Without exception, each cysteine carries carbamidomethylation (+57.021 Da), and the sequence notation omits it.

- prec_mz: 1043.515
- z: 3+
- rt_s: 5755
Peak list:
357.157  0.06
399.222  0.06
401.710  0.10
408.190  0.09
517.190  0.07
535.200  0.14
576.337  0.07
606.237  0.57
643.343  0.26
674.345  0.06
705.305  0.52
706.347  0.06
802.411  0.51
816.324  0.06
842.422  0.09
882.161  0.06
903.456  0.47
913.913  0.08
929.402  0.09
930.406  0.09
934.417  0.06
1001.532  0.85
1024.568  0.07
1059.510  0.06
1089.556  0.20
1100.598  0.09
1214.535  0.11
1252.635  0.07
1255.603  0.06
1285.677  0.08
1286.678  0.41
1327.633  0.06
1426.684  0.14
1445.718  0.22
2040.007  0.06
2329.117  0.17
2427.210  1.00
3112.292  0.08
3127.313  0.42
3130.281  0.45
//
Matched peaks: 357.157 -> internal CPV; 399.222 -> internal PSIT; 401.710 -> y7²⁺; 408.190 -> y3; 576.337 -> b5; 643.343 -> y12²⁺; 802.411 -> y7; 903.456 -> y8; 1089.556 -> y10; 1255.603 -> b11; 1285.677 -> y12; 1445.718 -> y13
Possible peptides:
1. YVLSLSWYGADLDLSCPVSVTPPSITCK | probable
Chemical formula: C141H218N32O44S2; Monoisotopic mass: 3127.5246 Da; Backbone bonds with an ion: 8 of 27; Measured neutral mass: 3127.523 Da; Residues whose order the peaks leave open: Y1-L5, S6-D11, L12-S15, P17-V18, S19-V20, P22-I25, T26-K28

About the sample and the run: Proteins were proteolysed with trypsin. The measurements were made on timsTOF Pro.